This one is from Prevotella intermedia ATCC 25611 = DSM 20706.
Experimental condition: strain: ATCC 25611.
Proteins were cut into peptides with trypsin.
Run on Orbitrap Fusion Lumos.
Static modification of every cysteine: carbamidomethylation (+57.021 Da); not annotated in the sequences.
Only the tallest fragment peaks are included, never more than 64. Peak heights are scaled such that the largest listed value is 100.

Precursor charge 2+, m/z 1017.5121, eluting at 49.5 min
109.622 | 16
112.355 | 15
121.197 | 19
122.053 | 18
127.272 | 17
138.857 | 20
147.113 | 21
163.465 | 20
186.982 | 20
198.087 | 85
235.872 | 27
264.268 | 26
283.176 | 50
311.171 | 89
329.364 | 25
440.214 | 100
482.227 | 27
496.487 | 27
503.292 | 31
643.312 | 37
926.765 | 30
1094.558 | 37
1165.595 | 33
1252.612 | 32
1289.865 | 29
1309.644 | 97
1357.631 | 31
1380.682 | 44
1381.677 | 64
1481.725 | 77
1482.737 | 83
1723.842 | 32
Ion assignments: {"198.087": "b2", "283.176": "a3", "311.171": "b3", "440.214": "b4", "503.292": "y4", "1094.558": "y9", "1165.595": "y10", "1252.612": "y11", "1309.644": "y12", "1380.682": "y13", "1381.677": "y13 isotope", "1481.725": "y14", "1482.737": "y14 isotope", "1723.842": "y16"}
Suggested sequence: [+26.0157]-NGLELTAGSAYNLSNNLTR (confidence 0.85)
Modifications: an acetaldehyde adduct on the N-terminus
Calculated monoisotopic mass: 2033.0178 Da
Backbone bonds with an ion: 10 of 18
Neutral mass: 2033.010 Da
Order taken from the database: N1-G2, Y11-N15, N16-R19